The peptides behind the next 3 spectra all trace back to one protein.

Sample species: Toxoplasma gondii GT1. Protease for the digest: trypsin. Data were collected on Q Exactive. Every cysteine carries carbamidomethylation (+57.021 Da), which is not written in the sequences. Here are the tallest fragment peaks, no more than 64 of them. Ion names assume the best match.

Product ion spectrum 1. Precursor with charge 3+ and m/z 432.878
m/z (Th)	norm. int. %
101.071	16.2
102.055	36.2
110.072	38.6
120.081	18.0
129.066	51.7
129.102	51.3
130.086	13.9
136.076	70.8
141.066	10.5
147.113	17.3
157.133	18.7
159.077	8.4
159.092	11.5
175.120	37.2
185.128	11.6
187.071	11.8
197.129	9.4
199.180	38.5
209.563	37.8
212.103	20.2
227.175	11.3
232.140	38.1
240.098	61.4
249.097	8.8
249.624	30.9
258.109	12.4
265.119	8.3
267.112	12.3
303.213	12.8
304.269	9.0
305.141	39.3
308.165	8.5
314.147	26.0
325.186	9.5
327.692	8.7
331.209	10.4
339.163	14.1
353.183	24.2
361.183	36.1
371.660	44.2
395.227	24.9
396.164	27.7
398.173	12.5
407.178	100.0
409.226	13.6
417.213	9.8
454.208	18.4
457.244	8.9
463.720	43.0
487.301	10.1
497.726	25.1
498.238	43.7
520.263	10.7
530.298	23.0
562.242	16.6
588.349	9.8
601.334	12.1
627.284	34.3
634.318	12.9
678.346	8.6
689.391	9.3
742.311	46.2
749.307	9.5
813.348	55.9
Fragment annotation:
| m/z | ion |
|---|---|
| 175.120 | y1 |
| 232.140 | y2 |
| 361.183 | y3 |
| 498.238 | y4 |
| 249.624 | y4(2+) |
| 627.284 | y5 |
| 314.147 | y5(2+) |
| 742.311 | y6 |
| 371.660 | y6(2+) |
| 813.348 | y7 |
| 407.178 | y7(2+) |
| 463.720 | y8(2+) |
| 520.263 | y9(2+) |
| 258.109 | b2 |
| 305.141 | y5-18(2+) |
| 398.173 | y7-18(2+) |
| 240.098 | b2-18 |
| 353.183 | b3-18 |
| 102.055 | a1 |
| 157.133 | internal LA-28 |
| 159.077 | internal AD-28 |
| 185.128 | internal LA |
| 187.071 | internal AD |
| 199.180 | internal LL-28 |
| 227.175 | internal LL |
| 101.071 | imm(Q) |
| 110.072 | imm(H) |
Putative peptide: EQLLADEHEGR - 0.99

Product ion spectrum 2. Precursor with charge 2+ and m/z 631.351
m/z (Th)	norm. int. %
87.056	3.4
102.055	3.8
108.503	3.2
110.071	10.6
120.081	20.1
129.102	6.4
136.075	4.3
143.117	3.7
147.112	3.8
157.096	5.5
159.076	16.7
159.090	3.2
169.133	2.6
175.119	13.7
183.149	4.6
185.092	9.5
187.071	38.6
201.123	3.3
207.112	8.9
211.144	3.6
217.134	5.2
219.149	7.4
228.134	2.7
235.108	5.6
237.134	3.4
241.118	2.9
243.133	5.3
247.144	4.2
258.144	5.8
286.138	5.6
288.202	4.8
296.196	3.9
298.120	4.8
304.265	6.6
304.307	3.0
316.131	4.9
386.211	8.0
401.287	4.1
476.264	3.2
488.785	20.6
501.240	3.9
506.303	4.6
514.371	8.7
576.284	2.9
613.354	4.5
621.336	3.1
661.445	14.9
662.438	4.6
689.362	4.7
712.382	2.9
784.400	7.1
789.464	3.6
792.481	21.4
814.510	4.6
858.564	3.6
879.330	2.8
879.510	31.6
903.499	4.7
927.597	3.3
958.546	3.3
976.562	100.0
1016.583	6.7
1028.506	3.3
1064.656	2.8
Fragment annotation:
| m/z | ion |
|---|---|
| 175.119 | y1 |
| 288.202 | y2 |
| 401.287 | y3 |
| 514.371 | y4 |
| 792.481 | y6 |
| 879.510 | y7 |
| 976.562 | y8 |
| 488.785 | y8(2+) |
| 187.071 | b2 |
| 286.138 | b3 |
| 958.546 | y8-18 |
| 159.076 | a2 |
| 258.144 | a3 |
| 157.096 | internal PS-28 |
| 185.092 | internal PS |
| 298.120 | internal PSM-18 |
| 316.131 | internal PSM |
| 576.284 | internal PSMFL |
| 689.362 | internal PSMFLL |
| 120.081 | imm(F) |
Putative peptide: DAVPSMFLLIR - 0.99

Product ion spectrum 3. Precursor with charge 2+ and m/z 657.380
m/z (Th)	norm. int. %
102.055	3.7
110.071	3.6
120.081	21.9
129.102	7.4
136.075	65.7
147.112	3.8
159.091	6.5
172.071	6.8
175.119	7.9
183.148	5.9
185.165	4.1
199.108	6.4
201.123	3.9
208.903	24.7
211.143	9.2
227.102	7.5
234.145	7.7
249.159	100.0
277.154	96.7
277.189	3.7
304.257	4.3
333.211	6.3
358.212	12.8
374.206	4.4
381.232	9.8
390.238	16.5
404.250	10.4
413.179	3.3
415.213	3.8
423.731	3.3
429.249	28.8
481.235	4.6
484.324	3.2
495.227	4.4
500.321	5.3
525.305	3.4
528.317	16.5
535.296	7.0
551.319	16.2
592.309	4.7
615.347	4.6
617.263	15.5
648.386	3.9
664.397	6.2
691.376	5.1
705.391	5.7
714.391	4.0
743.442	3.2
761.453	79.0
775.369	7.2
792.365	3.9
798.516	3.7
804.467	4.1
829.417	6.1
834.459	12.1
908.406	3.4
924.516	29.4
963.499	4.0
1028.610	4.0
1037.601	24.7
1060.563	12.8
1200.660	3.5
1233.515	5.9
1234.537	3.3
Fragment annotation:
| m/z | ion |
|---|---|
| 147.112 | y1 |
| 234.145 | y2 |
| 333.211 | y3 |
| 404.250 | y4 |
| 551.319 | y5 |
| 664.397 | y6 |
| 761.453 | y7 |
| 381.232 | y7(2+) |
| 924.516 | y8 |
| 1037.601 | y9 |
| 1200.660 | y10 |
| 277.154 | b2 |
| 390.238 | b3 |
| 129.102 | y1-18 |
| 743.442 | y7-18 |
| 535.296 | b4-18 |
| 249.159 | a2 |
| 183.148 | internal PL-28 |
| 211.143 | internal PL |
| 358.212 | internal PLF |
| 374.206 | internal LYP |
| 429.249 | internal PLFA |
| 528.317 | internal PLFAV |
| 615.347 | internal PLFAVS |
| 120.081 | imm(F) |
| 136.075 | imm(Y) |
Putative peptide: LYLYPLFAVSK - 0.99

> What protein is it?
DEAD/DEAH box helicase domain-containing protein (TGGT1_294350, A0A125YTI5).